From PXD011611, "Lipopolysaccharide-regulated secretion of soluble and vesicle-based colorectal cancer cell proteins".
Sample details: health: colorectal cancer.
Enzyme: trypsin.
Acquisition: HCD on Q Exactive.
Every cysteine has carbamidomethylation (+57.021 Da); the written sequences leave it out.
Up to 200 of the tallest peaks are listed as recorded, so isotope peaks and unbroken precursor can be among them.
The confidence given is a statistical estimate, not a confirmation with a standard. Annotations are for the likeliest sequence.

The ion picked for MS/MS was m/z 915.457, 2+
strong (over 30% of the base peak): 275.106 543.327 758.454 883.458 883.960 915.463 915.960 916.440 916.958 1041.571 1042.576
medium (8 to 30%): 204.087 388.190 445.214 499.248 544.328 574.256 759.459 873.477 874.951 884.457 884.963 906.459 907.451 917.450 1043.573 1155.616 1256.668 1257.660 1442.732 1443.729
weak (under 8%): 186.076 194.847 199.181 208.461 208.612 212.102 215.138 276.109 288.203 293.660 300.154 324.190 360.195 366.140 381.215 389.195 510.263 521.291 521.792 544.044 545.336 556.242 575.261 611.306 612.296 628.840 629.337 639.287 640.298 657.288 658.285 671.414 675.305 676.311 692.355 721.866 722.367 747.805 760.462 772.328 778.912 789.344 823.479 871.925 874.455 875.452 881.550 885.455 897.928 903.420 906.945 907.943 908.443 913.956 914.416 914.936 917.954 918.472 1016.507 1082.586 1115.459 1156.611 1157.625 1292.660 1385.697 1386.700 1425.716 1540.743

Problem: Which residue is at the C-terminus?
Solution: Arginine, written R.

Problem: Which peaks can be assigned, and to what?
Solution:
y2 +IR 288.203
y5 +PGT 543.327
y6 +K 671.414
y7 +S 758.454
y8 +D 873.477
y10 +PA 1041.571
y10^2+ 521.291
y11 +N 1155.616
y12 +T 1256.668
y12^2+ 628.840
y13 +E 1385.697
y14 +G 1442.732
y14^2+ 721.866
b2 +[Formyl]-VM[Oxidation] 275.106
b3 +L 388.190
b4 +G 445.214
b5 +E 574.256
b6 +T 675.305
b7 +N 789.344
y14-17 1425.716
b3-64 324.190
b4-64 381.215
b5-18 556.242
b6-64 611.306
b6-18 657.288
b7-17 772.328
a3 360.195
parent-64^2+ 883.458
parent-18^2+ 906.459
parent-17^2+ 906.945
parent^2+ 915.463
internal NP 212.102
internal TI 215.138
internal LGE 300.154
b2 isotope 276.109
b3 isotope 389.195
y10^2+ isotope 521.792
y5 isotope 544.328
y5 2nd isotope 545.336
b5 isotope 575.261
b6-18 isotope 658.285
b6 isotope 676.311
y7 isotope 759.459
y7 2nd isotope 760.462
parent-64^2+ isotope 883.960
parent-64^2+ 2nd isotope 884.457
parent-64^2+ 3rd isotope 884.963
parent-17^2+ isotope 907.451
parent^2+ isotope 915.960
y10 isotope 1042.576
y10 2nd isotope 1043.573
y11 isotope 1156.611
y13 isotope 1386.700
y14 isotope 1443.729

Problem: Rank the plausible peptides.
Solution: [Formyl]-VM[Oxidation]LGETNPADSKPGTIR, 85%